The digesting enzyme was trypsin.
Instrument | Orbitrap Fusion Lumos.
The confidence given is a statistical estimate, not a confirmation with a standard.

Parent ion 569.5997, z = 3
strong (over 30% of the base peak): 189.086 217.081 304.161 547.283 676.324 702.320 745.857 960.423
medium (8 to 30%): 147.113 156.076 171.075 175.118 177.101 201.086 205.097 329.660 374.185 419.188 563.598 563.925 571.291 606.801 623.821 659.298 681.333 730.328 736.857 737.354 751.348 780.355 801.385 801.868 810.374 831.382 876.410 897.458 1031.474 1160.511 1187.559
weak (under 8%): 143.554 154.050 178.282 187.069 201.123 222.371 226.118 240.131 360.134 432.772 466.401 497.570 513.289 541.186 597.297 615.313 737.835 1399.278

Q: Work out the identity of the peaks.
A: 175.118 (y1), 304.161 (y2), 419.188 (y3), 547.283 (y4), 676.324 (y5), 374.185 (y6++), 876.410 (y7), 623.821 (y10++), 681.333 (y11++), 745.857 (y12++), 497.570 (y12+++), 810.374 (y13++), 217.081 (b2), 730.328 (b6), 831.382 (b7), 960.423 (b8), 1031.474 (b9), 1160.511 (b10), 702.320 (b12++), 659.298 (y5-NH3), 329.660 (y5-H2O++), 615.313 (y10-NH3++), 736.857 (y12-H2O++), 737.354 (y12-NH3++), 801.868 (y13-NH3++), 189.086 (a2), 563.598 (p-H2O+++), 563.925 (p-NH3+++), 201.086 (int EA)

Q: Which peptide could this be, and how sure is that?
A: SEEN[Deamidated]RITEAEKN[Deamidated]ER (very high)